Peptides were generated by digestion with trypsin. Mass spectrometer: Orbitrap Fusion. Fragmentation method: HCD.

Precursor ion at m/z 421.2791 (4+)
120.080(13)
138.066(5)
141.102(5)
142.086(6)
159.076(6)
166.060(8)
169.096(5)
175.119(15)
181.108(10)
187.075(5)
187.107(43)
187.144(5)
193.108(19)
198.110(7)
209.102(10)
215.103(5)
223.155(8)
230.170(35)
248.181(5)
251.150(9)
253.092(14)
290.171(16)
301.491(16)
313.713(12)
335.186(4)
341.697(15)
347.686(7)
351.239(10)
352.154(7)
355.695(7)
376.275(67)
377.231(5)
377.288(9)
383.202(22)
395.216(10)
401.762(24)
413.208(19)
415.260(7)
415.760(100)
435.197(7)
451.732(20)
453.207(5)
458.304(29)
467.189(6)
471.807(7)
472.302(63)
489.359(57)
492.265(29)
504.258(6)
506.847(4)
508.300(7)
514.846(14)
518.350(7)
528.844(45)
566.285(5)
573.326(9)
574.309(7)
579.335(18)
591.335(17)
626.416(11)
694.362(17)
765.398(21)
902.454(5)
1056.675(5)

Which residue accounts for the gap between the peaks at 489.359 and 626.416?
A gap of 137.057 fits histidine (H), residue mass 137.059.

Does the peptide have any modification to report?
Yes. Mods: a TMT 6/10/11-plex tag on the N-terminus, a TMT 6/10/11-plex tag on K1 and a TMT 6/10/11-plex tag on K8.

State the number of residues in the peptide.
Number of residues: 8.

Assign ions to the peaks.
  230.170 intact tag
  313.713 y3(2+)
  351.239 b2(2+)
  376.275 y1
  415.760 b3(2+)
  472.302 b4(2+)
  489.359 y2
  528.844 b5(2+)
  626.416 y3
  1056.675 b5

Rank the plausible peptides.
(tmt)-K(tmt)NEILHLK(tmt)
Probability correct: 0.99
Other contenders: none

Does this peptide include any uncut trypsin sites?
1 (after K1).

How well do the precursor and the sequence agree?
Using the theoretical m/z of 421.2788, one obtains an error of +0.8 ppm.